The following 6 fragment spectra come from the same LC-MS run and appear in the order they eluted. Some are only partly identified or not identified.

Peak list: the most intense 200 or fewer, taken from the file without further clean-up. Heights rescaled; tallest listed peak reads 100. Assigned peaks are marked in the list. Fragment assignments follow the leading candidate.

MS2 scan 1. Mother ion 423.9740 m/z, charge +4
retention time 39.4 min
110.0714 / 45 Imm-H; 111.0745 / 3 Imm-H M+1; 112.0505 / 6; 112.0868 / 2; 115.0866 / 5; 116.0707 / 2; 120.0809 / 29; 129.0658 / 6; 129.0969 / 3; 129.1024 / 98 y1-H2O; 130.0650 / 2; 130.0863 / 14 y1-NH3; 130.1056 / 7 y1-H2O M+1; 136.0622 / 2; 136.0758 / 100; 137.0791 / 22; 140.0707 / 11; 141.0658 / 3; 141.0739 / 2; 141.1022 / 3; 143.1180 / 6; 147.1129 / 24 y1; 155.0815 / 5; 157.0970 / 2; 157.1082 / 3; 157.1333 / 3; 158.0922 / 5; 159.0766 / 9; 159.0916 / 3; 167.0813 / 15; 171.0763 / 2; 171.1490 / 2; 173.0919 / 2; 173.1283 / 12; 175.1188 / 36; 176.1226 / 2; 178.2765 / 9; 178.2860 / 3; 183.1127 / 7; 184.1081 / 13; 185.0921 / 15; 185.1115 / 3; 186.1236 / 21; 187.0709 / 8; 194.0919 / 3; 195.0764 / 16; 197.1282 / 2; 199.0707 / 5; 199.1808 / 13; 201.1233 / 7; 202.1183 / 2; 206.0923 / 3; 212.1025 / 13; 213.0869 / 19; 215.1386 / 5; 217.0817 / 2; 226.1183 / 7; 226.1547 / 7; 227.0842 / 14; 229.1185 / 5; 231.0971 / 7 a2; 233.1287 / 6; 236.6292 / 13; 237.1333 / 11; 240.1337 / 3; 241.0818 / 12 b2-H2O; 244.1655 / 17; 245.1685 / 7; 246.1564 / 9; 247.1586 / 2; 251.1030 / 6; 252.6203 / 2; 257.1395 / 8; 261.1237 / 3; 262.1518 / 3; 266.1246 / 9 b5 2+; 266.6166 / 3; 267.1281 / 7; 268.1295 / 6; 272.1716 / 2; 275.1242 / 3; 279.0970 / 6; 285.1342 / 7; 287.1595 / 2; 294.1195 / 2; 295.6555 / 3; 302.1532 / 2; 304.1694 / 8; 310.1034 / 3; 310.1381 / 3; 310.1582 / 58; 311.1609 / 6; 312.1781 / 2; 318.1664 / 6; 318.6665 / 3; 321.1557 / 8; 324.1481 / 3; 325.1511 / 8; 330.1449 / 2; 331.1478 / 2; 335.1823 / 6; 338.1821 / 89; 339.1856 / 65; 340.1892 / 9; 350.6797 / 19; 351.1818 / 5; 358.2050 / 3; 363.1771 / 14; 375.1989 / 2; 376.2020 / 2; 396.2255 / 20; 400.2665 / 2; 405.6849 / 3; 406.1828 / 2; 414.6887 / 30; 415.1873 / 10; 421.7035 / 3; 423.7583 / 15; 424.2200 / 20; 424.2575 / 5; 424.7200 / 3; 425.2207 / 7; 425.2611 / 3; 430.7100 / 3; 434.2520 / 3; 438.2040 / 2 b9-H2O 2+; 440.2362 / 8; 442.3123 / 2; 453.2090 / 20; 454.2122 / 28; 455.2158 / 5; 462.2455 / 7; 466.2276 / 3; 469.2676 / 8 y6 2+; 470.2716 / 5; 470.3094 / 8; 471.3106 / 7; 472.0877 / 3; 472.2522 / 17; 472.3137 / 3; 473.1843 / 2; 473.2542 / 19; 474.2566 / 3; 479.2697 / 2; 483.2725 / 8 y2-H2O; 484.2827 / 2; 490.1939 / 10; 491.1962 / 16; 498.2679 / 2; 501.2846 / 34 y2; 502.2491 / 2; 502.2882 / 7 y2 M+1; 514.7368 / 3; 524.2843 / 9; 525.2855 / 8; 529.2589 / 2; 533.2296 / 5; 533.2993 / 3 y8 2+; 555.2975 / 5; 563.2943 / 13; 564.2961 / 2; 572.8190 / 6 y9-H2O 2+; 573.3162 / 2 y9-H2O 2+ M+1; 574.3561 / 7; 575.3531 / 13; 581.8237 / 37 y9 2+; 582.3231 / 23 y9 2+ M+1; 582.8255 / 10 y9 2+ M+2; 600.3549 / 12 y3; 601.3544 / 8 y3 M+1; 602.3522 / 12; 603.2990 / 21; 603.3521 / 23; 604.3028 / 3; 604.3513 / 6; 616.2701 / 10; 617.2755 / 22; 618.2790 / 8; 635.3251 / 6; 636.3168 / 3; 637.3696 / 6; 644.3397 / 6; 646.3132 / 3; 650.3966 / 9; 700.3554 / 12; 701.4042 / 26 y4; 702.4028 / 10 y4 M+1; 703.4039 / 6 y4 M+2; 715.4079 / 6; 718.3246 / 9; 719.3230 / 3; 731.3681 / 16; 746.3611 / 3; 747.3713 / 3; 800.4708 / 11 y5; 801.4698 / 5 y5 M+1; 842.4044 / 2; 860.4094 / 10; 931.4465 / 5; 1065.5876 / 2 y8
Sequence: EESGKPGAHVTVK(bio)K
Assignment confidence: 90%
Modified residues: biotinylation on K13 | Calculated monoisotopic mass: 1691.8665 Da | Order not fixed by the main ion series: E1-K5, G7-A8

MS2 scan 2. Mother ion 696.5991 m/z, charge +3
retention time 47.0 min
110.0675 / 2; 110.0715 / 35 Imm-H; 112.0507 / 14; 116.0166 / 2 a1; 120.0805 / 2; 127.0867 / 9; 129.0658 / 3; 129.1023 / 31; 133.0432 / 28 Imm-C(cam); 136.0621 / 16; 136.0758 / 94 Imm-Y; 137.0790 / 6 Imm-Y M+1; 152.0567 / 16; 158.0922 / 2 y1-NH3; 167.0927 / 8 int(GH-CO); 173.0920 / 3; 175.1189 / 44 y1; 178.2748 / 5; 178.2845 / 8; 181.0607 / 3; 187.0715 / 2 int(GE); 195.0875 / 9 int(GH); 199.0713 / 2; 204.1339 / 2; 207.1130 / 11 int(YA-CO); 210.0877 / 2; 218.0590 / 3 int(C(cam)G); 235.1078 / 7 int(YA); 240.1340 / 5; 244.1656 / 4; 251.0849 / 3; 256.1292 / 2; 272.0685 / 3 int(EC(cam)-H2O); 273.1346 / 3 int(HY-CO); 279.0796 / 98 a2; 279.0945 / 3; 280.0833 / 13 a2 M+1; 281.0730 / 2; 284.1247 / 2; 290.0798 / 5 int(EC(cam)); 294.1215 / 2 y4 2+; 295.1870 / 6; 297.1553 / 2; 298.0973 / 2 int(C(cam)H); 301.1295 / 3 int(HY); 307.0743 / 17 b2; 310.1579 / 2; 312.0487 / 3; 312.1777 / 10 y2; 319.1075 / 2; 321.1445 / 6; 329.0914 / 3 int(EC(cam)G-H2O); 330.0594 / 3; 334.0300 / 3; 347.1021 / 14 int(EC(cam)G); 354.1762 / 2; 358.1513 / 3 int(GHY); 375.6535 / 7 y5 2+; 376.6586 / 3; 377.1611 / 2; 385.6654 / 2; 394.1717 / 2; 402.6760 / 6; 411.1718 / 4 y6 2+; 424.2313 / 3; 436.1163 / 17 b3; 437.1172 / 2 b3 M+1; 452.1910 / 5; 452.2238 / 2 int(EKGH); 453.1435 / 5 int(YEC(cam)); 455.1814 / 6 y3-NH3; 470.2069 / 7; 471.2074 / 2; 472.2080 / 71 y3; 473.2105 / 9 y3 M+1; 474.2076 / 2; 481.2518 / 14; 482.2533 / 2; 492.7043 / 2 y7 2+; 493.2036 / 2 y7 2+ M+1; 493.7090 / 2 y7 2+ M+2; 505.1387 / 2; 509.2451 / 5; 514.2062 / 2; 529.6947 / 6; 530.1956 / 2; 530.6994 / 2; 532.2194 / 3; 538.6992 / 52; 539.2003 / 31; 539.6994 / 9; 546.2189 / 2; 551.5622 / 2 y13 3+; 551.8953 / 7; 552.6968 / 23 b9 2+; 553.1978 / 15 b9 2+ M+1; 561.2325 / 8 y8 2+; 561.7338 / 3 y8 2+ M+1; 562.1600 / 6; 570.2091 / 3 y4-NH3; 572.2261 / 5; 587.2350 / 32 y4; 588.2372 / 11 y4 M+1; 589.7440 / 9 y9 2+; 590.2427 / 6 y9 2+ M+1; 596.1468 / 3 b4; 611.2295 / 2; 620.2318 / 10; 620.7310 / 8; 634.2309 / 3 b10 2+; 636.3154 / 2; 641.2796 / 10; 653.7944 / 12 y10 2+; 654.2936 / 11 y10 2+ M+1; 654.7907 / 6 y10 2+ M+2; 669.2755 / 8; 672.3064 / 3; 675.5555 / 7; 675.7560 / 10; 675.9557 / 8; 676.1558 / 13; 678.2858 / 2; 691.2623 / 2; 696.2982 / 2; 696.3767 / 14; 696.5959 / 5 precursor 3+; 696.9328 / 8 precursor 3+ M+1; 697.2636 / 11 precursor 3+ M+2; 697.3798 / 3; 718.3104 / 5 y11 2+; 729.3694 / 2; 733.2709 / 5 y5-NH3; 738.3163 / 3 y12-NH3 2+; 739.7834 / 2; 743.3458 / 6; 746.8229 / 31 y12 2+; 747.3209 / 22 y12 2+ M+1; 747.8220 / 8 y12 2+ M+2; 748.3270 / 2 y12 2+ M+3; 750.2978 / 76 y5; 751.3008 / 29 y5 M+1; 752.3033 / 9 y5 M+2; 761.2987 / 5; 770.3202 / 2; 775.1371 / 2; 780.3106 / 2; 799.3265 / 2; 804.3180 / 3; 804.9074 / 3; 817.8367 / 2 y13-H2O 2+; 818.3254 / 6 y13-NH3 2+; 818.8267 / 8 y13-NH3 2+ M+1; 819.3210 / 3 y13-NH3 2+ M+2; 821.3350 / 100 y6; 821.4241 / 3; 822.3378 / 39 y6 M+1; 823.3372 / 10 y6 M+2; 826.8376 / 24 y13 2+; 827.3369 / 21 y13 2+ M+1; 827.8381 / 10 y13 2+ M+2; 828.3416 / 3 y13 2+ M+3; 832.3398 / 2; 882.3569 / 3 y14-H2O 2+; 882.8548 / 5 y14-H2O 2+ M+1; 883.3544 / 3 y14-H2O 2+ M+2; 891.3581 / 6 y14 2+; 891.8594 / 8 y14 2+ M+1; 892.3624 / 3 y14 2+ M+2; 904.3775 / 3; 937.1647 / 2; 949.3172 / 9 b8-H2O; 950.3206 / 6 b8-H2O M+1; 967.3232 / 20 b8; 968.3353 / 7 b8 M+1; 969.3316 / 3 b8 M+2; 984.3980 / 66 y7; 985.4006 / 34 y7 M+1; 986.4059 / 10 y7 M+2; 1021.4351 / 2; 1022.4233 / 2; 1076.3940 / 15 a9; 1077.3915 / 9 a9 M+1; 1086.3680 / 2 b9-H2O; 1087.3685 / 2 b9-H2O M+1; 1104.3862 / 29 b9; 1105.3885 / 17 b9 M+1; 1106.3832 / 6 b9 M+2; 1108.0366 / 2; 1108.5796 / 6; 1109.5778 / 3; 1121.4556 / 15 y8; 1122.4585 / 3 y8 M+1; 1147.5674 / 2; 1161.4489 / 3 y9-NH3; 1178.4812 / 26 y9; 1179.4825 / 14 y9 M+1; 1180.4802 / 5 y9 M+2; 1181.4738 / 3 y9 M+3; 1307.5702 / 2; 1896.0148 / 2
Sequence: C(pyrocam)YEC(cam)GEKGHYAYDC(cam)HR
Assignment confidence: 75%
Close rivals: other (25%)

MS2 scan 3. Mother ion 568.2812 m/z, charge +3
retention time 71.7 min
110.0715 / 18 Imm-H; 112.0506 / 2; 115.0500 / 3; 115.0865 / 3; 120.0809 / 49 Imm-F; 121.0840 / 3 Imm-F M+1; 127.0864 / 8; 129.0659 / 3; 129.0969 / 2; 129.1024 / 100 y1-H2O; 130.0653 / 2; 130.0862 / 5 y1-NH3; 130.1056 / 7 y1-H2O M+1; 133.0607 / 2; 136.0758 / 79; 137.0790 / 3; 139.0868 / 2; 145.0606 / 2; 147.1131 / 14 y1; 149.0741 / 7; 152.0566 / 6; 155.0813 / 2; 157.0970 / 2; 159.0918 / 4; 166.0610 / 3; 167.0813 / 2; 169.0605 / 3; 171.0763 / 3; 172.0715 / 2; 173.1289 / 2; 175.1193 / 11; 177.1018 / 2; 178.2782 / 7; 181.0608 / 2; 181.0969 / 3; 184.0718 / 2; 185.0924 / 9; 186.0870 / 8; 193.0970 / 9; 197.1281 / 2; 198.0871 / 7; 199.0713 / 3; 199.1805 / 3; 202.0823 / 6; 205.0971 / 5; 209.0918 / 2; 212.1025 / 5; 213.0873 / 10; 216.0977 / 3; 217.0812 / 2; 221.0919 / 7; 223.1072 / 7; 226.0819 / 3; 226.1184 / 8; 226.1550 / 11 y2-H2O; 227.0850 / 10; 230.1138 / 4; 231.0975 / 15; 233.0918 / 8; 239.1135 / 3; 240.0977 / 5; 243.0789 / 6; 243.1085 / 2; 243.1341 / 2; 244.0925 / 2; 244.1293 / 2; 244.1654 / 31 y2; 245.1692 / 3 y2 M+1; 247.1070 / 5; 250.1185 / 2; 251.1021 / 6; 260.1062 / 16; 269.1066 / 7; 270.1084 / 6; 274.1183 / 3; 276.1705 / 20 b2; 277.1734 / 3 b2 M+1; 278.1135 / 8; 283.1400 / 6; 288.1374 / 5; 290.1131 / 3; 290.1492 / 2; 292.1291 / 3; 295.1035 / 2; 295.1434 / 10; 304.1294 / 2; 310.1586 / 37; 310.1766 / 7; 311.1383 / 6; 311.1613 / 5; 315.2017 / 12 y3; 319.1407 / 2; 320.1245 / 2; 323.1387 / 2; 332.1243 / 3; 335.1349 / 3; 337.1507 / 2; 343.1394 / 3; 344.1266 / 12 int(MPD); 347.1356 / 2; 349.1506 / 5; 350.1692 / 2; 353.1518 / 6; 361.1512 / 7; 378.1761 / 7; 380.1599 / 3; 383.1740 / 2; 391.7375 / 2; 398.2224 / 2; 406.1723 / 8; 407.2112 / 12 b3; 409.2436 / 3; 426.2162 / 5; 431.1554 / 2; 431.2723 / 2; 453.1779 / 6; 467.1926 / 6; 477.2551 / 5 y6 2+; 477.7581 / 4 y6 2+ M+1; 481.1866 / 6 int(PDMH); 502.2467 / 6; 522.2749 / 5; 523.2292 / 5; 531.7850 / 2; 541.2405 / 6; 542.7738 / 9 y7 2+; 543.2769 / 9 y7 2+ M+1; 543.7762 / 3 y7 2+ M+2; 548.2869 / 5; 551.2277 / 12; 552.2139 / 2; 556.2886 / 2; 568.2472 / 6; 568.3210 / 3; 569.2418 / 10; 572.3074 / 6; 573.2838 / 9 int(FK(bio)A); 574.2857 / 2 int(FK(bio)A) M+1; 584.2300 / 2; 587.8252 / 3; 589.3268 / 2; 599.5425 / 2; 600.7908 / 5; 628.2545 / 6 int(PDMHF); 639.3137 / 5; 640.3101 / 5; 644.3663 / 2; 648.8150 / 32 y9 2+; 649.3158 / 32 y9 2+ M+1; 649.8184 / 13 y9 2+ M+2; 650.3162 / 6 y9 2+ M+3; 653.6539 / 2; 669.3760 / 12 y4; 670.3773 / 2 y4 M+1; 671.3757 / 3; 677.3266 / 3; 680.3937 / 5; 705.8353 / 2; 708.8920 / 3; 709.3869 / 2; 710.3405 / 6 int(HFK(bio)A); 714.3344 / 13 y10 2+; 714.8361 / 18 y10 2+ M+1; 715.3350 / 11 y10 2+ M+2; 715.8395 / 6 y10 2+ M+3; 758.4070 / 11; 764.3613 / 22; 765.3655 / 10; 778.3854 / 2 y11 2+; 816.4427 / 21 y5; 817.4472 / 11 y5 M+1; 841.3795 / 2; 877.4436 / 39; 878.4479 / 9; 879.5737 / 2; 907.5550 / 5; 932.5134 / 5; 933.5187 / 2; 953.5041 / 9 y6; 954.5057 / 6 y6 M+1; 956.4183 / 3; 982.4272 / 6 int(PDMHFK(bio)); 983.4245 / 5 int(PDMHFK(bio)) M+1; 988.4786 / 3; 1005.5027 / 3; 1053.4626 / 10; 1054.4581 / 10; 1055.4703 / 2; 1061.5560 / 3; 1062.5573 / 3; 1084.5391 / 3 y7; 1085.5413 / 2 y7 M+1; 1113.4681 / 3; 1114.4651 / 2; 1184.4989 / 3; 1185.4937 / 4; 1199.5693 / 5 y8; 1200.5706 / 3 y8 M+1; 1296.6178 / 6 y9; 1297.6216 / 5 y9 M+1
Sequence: FKMPDMHFK(bio)APK
Assignment confidence: 90%
Modified residues: biotinylation on K9 | Calculated monoisotopic mass: 1701.8193 Da | Order not fixed by the main ion series: none

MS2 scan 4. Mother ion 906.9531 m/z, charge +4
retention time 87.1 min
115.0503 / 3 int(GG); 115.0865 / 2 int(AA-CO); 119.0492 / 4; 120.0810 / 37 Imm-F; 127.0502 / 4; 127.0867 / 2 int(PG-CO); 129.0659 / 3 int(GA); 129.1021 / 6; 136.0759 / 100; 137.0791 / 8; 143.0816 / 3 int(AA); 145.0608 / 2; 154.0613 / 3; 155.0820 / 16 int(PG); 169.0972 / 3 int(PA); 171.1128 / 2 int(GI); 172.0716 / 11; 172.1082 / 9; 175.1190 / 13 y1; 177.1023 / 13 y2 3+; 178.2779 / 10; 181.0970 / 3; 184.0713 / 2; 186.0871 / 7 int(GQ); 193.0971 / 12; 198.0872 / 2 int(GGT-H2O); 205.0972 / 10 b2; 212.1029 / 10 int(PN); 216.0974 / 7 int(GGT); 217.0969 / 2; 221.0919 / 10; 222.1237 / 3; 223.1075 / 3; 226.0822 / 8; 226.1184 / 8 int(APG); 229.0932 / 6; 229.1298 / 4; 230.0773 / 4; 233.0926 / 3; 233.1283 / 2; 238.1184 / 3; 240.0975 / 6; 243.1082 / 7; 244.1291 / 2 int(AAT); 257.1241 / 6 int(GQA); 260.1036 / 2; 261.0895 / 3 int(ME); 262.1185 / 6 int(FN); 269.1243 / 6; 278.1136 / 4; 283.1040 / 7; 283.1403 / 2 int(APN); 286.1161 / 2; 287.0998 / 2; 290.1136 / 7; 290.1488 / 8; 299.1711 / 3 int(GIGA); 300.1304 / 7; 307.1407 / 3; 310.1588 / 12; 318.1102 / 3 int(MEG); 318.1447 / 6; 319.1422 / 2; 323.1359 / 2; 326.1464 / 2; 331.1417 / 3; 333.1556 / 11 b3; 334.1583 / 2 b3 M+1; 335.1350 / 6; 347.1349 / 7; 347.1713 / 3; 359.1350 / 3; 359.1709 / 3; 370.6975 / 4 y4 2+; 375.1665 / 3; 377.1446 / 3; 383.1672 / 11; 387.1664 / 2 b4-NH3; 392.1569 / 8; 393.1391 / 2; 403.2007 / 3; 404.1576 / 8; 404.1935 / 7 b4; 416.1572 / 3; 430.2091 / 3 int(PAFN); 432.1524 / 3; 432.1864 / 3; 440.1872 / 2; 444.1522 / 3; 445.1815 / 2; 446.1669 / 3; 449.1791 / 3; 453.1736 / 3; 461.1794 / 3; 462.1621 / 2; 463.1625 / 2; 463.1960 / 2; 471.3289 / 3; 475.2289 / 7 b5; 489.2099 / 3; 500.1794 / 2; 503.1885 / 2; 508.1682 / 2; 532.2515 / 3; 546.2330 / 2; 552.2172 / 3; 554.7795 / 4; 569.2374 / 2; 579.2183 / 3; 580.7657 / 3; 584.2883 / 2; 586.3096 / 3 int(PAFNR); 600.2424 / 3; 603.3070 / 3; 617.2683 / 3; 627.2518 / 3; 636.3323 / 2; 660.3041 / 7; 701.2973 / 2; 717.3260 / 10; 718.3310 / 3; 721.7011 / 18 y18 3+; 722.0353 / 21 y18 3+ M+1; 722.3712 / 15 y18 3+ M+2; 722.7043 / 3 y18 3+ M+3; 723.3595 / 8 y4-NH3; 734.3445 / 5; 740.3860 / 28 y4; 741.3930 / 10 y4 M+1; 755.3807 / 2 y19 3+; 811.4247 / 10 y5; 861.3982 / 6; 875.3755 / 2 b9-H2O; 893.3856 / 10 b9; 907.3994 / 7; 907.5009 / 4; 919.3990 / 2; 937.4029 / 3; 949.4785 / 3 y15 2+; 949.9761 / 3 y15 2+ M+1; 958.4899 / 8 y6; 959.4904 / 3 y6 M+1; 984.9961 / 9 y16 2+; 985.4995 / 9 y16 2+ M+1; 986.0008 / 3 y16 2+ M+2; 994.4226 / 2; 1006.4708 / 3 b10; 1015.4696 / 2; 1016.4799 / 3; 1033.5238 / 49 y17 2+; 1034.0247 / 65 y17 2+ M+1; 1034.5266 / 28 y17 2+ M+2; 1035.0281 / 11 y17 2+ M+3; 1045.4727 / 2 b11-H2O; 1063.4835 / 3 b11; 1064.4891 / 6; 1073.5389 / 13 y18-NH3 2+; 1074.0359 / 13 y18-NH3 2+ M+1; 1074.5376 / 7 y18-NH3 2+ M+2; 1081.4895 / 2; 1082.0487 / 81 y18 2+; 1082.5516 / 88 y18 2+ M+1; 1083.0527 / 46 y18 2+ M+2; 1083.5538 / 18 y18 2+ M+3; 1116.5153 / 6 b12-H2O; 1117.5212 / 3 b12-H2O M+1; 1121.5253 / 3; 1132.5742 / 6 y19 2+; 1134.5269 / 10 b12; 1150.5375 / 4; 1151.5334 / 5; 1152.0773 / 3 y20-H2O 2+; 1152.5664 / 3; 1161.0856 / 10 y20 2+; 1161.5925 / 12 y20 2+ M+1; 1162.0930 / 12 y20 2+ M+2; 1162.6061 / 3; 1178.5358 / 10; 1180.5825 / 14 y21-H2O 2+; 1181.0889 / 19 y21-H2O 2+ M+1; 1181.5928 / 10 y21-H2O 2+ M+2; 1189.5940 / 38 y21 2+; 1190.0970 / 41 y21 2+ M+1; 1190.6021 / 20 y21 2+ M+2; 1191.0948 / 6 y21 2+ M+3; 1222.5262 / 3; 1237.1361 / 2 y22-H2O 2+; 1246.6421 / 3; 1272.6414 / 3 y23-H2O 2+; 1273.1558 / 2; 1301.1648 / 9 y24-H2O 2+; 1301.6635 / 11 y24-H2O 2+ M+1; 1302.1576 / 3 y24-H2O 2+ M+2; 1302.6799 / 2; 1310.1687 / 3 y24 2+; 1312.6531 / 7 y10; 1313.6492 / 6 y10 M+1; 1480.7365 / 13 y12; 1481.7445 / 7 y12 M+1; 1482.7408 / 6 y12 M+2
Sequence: FGQAATMEGIGAIGGTPPAFNRPAPGAEFAPNK(bio)R
Assignment confidence: 80%
Close rivals: other (20%)

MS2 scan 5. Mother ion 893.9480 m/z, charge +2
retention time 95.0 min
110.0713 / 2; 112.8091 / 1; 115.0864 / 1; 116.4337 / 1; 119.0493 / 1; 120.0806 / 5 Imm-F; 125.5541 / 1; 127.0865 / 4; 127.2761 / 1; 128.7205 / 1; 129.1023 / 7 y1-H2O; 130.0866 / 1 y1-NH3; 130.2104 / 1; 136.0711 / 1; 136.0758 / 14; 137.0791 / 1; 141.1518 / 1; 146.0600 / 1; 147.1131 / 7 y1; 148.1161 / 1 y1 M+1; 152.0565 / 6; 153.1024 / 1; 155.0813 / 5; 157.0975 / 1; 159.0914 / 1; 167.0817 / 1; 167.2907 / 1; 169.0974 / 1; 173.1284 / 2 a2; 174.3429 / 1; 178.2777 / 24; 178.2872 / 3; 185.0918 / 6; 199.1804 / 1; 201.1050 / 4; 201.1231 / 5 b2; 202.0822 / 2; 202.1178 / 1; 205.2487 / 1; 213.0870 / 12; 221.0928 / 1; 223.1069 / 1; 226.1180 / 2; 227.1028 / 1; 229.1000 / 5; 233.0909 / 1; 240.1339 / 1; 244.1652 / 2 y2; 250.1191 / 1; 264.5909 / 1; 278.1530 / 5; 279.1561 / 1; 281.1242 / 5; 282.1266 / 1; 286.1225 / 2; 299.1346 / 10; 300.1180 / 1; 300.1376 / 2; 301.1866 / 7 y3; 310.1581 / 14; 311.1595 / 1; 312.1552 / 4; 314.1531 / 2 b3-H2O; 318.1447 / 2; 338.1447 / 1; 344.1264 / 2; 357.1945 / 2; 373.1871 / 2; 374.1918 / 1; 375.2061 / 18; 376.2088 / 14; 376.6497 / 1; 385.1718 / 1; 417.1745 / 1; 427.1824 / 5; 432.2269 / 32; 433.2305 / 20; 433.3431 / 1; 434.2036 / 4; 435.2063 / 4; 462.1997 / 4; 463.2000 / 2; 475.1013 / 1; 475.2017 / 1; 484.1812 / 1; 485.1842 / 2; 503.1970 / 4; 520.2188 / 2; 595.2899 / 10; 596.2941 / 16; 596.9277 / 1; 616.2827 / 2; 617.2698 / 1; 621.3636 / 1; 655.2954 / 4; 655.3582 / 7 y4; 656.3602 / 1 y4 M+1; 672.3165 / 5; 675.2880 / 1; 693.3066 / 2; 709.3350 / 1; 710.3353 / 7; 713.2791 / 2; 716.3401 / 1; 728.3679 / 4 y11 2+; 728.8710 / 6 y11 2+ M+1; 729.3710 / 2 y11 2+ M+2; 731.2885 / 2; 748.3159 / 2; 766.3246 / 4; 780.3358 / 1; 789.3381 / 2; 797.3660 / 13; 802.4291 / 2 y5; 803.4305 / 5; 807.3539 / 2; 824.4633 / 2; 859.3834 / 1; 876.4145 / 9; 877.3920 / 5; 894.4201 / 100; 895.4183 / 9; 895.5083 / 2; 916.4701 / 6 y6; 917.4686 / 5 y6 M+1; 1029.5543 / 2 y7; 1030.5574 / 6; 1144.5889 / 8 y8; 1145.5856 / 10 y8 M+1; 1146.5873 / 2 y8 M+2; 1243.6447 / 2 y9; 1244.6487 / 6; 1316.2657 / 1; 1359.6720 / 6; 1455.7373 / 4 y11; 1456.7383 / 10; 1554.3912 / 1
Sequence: ISMPDVDLNFK(bio)GPK
Assignment confidence: 40%
Close rivals: other (60%)

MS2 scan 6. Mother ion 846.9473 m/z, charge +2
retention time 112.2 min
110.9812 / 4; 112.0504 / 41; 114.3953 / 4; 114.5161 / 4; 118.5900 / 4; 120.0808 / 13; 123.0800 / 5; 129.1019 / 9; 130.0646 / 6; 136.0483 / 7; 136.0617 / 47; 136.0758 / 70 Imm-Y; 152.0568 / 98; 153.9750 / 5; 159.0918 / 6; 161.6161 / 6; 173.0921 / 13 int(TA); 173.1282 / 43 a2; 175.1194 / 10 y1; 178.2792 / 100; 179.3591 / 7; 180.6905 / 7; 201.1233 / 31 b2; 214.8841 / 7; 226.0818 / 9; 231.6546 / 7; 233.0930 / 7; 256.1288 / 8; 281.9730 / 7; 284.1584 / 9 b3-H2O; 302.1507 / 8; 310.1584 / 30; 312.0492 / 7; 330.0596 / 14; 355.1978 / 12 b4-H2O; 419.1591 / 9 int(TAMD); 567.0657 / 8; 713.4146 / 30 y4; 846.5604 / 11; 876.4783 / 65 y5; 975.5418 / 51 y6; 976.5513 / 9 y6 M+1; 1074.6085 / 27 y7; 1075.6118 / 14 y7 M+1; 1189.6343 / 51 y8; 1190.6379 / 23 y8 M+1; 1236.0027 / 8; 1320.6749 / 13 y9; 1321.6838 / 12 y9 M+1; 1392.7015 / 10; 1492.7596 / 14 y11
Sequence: TVTAMDVVYALK(bio)R
Assignment confidence: 90%
Modified residues: biotinylation on K12 | Calculated monoisotopic mass: 1691.8739 Da | Order not fixed by the main ion series: T1-V2, T3-A4, A10-K12

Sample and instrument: Source organism: Mus musculus. Proteins were cut into peptides with trypsin. The fragmentation method was HCD, and the measurements were made on LTQ Orbitrap.